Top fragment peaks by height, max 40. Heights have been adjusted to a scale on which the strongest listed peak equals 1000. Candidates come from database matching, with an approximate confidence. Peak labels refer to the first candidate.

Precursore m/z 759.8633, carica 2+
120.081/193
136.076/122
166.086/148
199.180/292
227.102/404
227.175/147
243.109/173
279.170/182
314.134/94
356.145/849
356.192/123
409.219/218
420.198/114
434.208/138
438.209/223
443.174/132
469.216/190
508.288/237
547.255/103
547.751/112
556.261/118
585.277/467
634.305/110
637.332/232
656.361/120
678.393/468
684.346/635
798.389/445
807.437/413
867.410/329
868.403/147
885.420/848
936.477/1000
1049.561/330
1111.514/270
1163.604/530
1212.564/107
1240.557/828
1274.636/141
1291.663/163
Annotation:
- y1+, 166.086
- y2+, 279.170
- y5+, 634.305
- b5+, 438.209
- b6+, 585.277
- b7+, 684.346
- b8+, 798.389
- b9+, 885.420
- b11+, 1111.514
- b11++, 556.261
- b12+, 1240.557
- b5-H2O+, 420.198
- b9-H2O+, 867.410
- b9-H2O++, 434.208
- b11-H2O++, 547.255
- b11-NH3++, 547.751
- a12+, 1212.564
- int. PE, 227.102
- int. SPE, 314.134
- int. PEE, 356.145
- int. SPEE, 443.174
- imm. F, 120.081
ID: HGGSVFVNSPEEIF [99%]
Modified residues: none | Elemental formula: C69H99N17O22 | Calculated monoisotopic mass: 1517.7151 Da | Bonds covered: 8 of 13
Likely co-fragmented peptide: LLQNIEEGIVFSR/2 at m/z 759.42, with b2+ 227.175, y3+ 409.219, y4+ 508.288, y6+ 678.393, y7+ 807.437, y8+ 936.477, y9+ 1049.561, y10+ 1163.604, y11+ 1291.663

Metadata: The specimen is from Segatella baroniae B14. The sample: strain: B14; material: cells; medium: M2-B. Protease used: trypsin. Mass spectrometer Q Exactive HF, fragmentation HCD.